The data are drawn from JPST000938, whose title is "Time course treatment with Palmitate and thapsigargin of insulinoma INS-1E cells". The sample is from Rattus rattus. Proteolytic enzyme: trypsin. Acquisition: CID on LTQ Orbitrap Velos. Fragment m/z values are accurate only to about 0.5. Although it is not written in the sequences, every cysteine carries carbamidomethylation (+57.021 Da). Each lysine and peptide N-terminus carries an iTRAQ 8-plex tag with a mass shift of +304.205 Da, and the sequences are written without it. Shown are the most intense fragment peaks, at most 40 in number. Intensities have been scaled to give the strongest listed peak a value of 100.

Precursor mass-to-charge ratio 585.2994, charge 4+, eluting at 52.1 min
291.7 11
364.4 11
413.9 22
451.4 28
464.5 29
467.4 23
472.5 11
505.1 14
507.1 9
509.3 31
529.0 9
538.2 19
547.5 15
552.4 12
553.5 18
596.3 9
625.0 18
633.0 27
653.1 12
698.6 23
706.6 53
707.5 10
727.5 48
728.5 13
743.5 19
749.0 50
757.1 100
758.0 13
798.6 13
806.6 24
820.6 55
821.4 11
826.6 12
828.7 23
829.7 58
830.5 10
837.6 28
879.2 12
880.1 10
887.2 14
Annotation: 451.4 (y1 +K) | 633.0 (y8^2+) | 706.6 (y9^2+ +F) | 757.1 (y10^2+ +T) | 505.1 (y10^3+) | 806.6 (y11^2+ +V) | 509.3 (b2 +GF) | 727.5 (b4 +AF) | 826.6 (b5 +V) | 653.1 (b9^2+) | 837.6 (b12^2+ +H[Oxidation]DT) | 887.2 (b13^2+ +V) | 529.0 (b7-H2O^2+) | 552.4 (a3) | 538.2 (b7^2+ or y11^3+) | 728.5 (b4 M+1)
Best hit: GFAFVTFDDH[Oxidation]DTVDK
Confidence: 60%
Not ruled out: none in contention
Measured neutral mass: 2337.168 Da